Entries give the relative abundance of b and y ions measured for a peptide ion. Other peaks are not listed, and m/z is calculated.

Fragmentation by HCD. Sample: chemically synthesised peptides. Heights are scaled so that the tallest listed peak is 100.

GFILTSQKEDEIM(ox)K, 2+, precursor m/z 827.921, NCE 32
(147.11 16) "y1";(205.10 54) "b2";(294.15 39) "y2";(318.18 100) "b3";(407.23 11) "y3"
(431.27 14) "b4";(532.31 11) "b5";(536.27 13) "y4";(562.27 9) "y9^2";(612.79 17) "y10^2"
(619.34 3) "b6";(651.30 9) "y5";(669.33 23) "y11^2";(725.88 10) "y12^2";(780.34 13) "y6"
(799.41 4) "y13^2";(908.44 16) "y7";(1004.54 5) "b9";(1036.50 9) "y8";(1119.57 11) "b10"
(1123.53 28) "y9";(1224.58 45) "y10";(1248.61 20) "b11";(1337.66 20) "y11";(1361.69 8) "b12"

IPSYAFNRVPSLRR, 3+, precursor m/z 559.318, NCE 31
(175.12 40) "y1";(211.14 15) "b2";(298.18 5) "b3";(314.70 5) "y5^2";(572.84 15) "y9^2"
(608.36 30) "y10^2";(628.39 10) "y5";(689.89 35) "y11^2";(733.40 100) "y12^2";(751.42 5) "b13^2"
(781.93 90) "y13^2"

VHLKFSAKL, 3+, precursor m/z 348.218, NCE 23
(132.10 10) "y1";(209.64 2) "y4^2";(237.13 49) "b2";(239.66 3) "b4^2";(260.20 11) "y2"
(283.17 9) "y5^2";(313.19 7) "b5^2";(331.23 9) "y3";(347.22 8) "y6^2";(350.22 19) "b3"
(356.71 2) "b6^2";(403.76 42) "y7^2";(418.27 32) "y4";(456.28 9) "b8^2";(472.29 100) "y8^2"
(478.31 5) "b4";(565.33 29) "y5";(693.43 24) "y6";(783.45 3) "b7";(806.51 4) "y7"

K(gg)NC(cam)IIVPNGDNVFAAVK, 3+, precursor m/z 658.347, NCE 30
(147.11 16) "y1";(246.18 7) "y2";(259.11 1) "b3^2";(315.66 6) "b4^2";(317.22 6) "y3"
(357.19 7) "b2";(372.20 3) "b5^2";(388.26 8) "y4";(421.73 1) "b6^2";(517.22 12) "b3"
(517.77 1) "y10^2";(535.32 19) "y5";(566.29 100) "y11^2";(615.83 7) "y12^2";(630.30 46) "b4"
(634.39 4) "y6";(743.39 61) "b5";(748.44 12) "y7";(842.46 42) "b6";(863.46 8) "y8"
(920.48 22) "y9";(1034.53 23) "y10";(1131.58 55) "y11";(1230.65 3) "y12"

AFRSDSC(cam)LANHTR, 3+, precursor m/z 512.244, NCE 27
(175.12 9) "y1";(207.12 8) "y3^2";(264.14 14) "y4^2";(276.17 22) "y2";(299.66 24) "y5^2"
(332.66 5) "b6^2";(356.20 14) "y6^2";(412.67 22) "b7^2";(413.23 22) "y3";(436.21 4) "y7^2"
(469.21 17) "b8^2";(479.73 17) "y8^2";(504.73 5) "b9^2";(527.27 84) "y4";(577.27 16) "b5"
(580.76 4) "y10^2";(598.31 100) "y5";(630.28 8) "b11^2";(658.81 3) "y11^2";(664.30 20) "b6"
(680.81 4) "b12^2";(711.39 28) "y6";(732.34 7) "y12^2";(824.34 77) "b7";(937.42 23) "b8"
(1008.46 13) "b9";(1122.50 8) "b10"

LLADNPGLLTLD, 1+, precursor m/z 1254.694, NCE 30
(227.18 20) "b2";(527.28 27) "b5";(681.36 39) "b7";(728.42 100) "y7";(794.44 39) "b8"
(907.52 25) "b9"